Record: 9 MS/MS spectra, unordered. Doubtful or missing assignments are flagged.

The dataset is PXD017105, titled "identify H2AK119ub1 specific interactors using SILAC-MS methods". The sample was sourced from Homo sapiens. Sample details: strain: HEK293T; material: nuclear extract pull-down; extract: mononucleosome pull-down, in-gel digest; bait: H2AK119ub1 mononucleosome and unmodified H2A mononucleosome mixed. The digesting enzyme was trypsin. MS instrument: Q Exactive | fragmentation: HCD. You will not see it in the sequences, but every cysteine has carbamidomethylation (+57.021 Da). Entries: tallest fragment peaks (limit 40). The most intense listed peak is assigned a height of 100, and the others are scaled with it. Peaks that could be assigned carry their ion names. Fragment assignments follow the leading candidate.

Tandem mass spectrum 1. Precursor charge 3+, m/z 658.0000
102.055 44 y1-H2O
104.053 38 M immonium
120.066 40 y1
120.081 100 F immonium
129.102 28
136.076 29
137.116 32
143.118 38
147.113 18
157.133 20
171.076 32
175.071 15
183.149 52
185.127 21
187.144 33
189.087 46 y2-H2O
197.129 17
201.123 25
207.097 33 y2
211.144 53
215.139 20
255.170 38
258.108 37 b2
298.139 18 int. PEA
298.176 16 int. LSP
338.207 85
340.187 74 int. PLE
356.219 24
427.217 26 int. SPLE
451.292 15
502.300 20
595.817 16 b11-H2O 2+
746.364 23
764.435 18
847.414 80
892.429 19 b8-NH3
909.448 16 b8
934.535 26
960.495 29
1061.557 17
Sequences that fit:
- QEAK[Label:13C(6)15N(2)]PEAFVLSPLEMSST (tentative)

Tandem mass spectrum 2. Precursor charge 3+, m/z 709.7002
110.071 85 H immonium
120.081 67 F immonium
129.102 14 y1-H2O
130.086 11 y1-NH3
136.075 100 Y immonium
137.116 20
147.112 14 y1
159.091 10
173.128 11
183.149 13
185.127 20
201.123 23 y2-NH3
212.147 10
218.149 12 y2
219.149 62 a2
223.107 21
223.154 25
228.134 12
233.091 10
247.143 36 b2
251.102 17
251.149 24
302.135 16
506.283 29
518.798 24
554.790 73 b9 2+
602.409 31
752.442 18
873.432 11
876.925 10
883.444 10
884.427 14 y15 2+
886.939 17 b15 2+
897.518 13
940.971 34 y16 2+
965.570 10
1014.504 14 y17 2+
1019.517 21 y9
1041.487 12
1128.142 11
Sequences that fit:
- VFLENVIRDAVTYTEHAK + a sodium ion in place of a proton (+21.982 Da) (site open) (tentative)

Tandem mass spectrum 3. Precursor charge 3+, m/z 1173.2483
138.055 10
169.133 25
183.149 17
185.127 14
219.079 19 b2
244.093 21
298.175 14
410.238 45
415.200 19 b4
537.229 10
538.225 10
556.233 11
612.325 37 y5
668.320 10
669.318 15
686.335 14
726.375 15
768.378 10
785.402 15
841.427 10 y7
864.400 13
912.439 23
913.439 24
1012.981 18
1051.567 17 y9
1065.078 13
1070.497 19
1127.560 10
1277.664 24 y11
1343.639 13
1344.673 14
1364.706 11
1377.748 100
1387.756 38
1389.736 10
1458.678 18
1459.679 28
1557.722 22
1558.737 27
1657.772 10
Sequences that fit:
- AM[Oxidation]PVPTTPEFQSPVTTDQPISPEPITQPSCIK[Label:13C(6)15N(2)] (tentative)

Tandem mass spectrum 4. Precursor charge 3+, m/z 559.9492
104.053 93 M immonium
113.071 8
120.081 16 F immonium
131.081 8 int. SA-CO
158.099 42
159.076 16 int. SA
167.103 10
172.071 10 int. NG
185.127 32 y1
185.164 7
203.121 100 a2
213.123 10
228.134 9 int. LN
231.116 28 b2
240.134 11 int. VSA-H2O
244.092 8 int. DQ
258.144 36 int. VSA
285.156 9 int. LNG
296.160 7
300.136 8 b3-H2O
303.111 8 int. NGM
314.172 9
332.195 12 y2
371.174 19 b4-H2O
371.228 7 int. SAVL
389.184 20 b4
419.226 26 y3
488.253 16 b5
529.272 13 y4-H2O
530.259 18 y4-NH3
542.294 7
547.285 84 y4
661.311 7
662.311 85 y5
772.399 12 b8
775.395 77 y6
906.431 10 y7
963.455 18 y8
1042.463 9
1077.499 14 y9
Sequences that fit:
- MVSAVLNGMLDQSFR[Label:13C(6)15N(4)] (firm)
PTMs: a heavy SILAC label on R15 | Mass error: +0.2 ppm | Species: Homo sapiens

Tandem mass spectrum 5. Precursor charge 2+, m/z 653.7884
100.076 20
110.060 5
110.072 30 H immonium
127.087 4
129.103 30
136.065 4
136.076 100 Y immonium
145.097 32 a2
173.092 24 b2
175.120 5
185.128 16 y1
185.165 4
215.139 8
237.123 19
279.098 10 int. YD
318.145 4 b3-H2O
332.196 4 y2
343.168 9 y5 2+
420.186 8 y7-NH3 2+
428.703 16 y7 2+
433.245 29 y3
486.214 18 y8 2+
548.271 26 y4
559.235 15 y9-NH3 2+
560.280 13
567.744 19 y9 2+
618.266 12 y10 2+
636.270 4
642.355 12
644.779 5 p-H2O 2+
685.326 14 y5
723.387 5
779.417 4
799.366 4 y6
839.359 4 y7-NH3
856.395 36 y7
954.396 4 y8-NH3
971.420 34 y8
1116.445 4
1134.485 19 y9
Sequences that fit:
- ATYDGNHDTFR[Label:13C(6)15N(4)] (firm)
PTMs: a heavy SILAC label on R11 | Mass error: +0.7 ppm

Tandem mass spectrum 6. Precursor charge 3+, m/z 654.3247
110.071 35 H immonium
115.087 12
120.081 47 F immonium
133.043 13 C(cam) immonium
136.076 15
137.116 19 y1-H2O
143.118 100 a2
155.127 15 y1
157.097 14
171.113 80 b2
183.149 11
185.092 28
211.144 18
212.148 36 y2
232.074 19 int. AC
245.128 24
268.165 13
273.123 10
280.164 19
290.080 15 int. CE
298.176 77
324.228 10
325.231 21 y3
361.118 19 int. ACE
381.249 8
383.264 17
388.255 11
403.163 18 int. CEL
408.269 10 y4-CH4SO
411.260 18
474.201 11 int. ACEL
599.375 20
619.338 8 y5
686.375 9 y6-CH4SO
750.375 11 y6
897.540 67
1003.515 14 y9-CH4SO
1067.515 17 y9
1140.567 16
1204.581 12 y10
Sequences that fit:
- VAACELLHSMVMFM[Oxidation]LGK[Label:13C(6)15N(2)] (good)
- VAACELLHSMVM[Oxidation]FMLGK[Label:13C(6)15N(2)] (speculative)
PTMs: oxidation on M14 and a heavy SILAC label on K17 | Mass error: -0.6 ppm | Species: Homo sapiens

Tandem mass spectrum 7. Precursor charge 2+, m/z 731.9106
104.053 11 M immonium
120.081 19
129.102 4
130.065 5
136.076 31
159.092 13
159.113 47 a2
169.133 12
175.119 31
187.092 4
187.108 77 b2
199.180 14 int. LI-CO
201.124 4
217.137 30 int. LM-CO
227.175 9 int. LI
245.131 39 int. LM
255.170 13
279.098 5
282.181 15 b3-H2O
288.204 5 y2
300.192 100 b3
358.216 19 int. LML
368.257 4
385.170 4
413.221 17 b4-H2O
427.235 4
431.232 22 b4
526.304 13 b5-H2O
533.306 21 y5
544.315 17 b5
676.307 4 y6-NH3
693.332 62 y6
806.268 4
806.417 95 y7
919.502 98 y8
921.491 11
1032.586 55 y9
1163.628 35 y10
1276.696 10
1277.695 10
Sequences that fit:
- SVLMLIICSSAVR[Methyl] (speculative)

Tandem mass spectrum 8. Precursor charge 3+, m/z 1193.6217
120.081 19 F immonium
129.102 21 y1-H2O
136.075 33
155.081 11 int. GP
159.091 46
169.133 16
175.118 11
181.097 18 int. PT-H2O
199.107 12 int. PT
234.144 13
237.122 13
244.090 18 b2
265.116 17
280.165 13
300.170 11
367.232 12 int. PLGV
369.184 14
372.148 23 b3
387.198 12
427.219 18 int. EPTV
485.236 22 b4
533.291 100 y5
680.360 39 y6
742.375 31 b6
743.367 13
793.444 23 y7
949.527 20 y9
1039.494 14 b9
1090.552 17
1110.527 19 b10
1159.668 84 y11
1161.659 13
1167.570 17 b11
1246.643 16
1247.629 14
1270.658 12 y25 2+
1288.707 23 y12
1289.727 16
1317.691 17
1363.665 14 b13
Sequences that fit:
- N[Deamidated]QQLKEPEAAGPVGTEPTVETLEPLGVLFPSTTK (fair)
- NQ[Deamidated]QLKEPEAAGPVGTEPTVETLEPLGVLFPSTTK (speculative)
Species: Homo sapiens

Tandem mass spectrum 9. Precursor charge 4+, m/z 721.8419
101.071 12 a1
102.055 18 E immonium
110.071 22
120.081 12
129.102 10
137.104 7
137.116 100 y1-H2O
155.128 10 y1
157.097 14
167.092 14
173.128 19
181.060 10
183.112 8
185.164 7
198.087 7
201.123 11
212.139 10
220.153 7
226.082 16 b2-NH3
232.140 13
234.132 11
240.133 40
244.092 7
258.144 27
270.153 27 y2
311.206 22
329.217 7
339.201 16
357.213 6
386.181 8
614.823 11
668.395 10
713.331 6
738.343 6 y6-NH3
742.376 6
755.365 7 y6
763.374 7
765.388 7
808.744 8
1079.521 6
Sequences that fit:
- QNENEEENLDK[Label:13C(6)15N(2)]EQTGNLK[Label:13C(6)15N(2)]QELDDK[Label:13C(6)15N(2)] (tentative)